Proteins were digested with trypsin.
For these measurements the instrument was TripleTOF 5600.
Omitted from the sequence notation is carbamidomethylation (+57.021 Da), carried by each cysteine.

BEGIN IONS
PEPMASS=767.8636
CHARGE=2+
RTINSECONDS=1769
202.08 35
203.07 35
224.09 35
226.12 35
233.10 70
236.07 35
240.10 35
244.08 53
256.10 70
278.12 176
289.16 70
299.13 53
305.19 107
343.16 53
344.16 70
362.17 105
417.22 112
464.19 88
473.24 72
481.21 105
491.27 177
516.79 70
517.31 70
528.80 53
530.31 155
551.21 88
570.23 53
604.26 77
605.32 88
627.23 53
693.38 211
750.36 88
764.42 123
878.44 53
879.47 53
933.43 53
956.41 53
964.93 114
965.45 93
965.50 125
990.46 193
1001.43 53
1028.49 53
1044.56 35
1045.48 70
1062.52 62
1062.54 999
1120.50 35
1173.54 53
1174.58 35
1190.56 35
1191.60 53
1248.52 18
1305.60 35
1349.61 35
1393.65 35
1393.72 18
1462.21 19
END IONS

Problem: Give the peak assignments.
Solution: y(2) 289.16 | y(3) 417.22 | y(4) 530.31 | y(5) 693.38 | y(6) 764.42 | y(7) 878.44 | y(8) 965.50 | y(9) 1062.54 | y(10)-17 1173.54 | y(11) 1305.60

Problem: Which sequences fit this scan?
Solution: AASDQPSNAYIQNR
Reliability: confident, 99%